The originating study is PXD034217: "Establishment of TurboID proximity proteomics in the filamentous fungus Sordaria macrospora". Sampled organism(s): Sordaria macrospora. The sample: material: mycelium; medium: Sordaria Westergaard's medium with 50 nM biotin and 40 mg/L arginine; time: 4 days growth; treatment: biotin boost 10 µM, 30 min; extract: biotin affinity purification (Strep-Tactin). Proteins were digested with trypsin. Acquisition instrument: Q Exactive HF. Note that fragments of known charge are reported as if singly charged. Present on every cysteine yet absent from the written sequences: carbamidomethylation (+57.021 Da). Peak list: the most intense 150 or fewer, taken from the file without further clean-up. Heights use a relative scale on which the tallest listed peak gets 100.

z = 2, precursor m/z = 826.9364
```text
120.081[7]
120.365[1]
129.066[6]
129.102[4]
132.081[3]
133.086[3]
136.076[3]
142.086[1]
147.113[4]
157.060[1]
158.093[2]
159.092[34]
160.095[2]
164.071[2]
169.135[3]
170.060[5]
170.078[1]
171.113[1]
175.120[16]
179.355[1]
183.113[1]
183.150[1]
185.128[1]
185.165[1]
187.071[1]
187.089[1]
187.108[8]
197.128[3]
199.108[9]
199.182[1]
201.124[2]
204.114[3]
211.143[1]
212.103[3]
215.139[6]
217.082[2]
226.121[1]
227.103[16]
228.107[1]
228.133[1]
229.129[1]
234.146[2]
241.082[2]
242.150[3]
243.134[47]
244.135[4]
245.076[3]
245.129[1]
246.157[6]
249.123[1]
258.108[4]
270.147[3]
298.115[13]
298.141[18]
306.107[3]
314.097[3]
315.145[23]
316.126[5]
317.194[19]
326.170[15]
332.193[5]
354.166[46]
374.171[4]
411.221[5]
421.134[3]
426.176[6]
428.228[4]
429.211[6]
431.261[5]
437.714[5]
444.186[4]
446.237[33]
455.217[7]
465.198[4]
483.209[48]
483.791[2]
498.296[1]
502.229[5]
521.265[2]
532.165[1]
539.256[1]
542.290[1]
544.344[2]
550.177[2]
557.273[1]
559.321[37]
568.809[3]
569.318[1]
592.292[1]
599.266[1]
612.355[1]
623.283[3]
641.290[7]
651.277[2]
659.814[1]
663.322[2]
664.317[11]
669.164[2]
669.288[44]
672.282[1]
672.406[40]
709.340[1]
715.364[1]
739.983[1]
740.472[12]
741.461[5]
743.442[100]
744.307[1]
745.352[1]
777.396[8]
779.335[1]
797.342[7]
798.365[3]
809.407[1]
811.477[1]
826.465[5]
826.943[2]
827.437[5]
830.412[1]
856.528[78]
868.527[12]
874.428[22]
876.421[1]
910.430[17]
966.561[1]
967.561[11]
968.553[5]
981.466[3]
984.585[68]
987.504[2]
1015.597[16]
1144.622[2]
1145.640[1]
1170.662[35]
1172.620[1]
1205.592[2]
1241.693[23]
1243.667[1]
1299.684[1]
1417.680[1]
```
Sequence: [-17.0265]-QELEWQIALLEAAR
Estimated confidence: very strong, 99%
Formula: C75H117N19O23; Monoisotopic mass: 1651.8570 Da; Mass error: +0.8 ppm; Intensity explained: 69%; Cleavages seen: 12 of 13; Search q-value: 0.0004; Protein match: NAD-dependent epimerase/dehydratase domain-containing protein (SMACR_06898, A0A8S8ZZ93); Location: 126-139; Species: Sordaria macrospora; Precursor neutral mass: 1651.858 Da; Stretches of unproven order: Q1-E2
Assigned peaks:
  158.093 y1-NH3
  159.092 immonium W
  160.095 immonium W M+1
  175.120 y1
  185.128 internal IA
  215.139 internal EL-CO
  229.129 y2-NH3
  241.082 b2
  242.150 internal QI
  243.134 internal EL
  244.135 internal EL M+1
  246.157 y2
  315.145 internal WQ
  317.194 y3
  326.170 a3
  354.166 b3
  426.176 internal EWQ-H2O
  428.228 y4-H2O
  429.211 y4-NH3
  444.186 internal EWQ
  446.237 y4
  455.217 a4
  465.198 b4-H2O
  483.209 b4
  483.791 y9-H2O 2+
  542.290 y5-NH3
  557.273 internal LEWQ
  559.321 y5
  641.290 a5
  651.277 b5-H2O
  669.288 b5
  672.406 y6
  743.442 y7
  779.335 b6-H2O
  797.342 b6
  856.528 y8
  910.430 b7
  967.561 y9-NH3
  981.466 b8
  984.585 y9
  1170.662 y10